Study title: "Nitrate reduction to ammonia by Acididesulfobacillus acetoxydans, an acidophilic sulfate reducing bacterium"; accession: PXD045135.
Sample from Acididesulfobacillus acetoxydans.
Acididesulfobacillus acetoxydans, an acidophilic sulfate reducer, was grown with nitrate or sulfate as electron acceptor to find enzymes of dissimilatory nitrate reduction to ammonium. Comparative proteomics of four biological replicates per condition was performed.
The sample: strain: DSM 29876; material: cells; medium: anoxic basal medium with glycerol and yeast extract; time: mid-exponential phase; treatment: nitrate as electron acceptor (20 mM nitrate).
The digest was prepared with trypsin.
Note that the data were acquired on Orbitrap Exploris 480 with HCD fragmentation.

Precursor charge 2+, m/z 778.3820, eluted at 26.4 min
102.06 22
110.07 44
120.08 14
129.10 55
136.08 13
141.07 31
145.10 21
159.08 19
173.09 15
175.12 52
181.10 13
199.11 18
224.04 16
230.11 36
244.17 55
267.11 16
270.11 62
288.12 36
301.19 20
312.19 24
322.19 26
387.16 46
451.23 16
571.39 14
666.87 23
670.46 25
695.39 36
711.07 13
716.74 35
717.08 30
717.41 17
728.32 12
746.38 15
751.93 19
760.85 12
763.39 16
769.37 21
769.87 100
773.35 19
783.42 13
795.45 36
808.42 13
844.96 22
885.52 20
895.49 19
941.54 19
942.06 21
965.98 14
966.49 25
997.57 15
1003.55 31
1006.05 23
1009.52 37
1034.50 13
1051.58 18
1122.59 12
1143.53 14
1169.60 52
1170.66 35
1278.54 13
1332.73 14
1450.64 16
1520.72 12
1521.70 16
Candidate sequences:
- RDDGSLEIFQGYR: probable
Modifications: none; Molecular formula: C67H102N20O23; Backbone bonds with an ion: 3 of 12; From protein: Glutamate dehydrogenase (DEACI_1470, A0A8S0W862); Residues: 53-65; Organism: Acididesulfobacillus acetoxydans
Fragment ions: Imm-E (102.06), Imm-F (120.08), Imm-Y (136.08), y1 (175.12), b3 (387.16), precursor-H2O^2 (769.37), precursor-NH3^2 (769.87), b7 (773.35), y6 (783.42), y10 (1169.60)
Apparently also in the isolation window: IAHEIVEKNKGTENVVLIGIR [z=3] - b3 (322.19), b4 (451.23), y5 (571.39), y6 (670.46)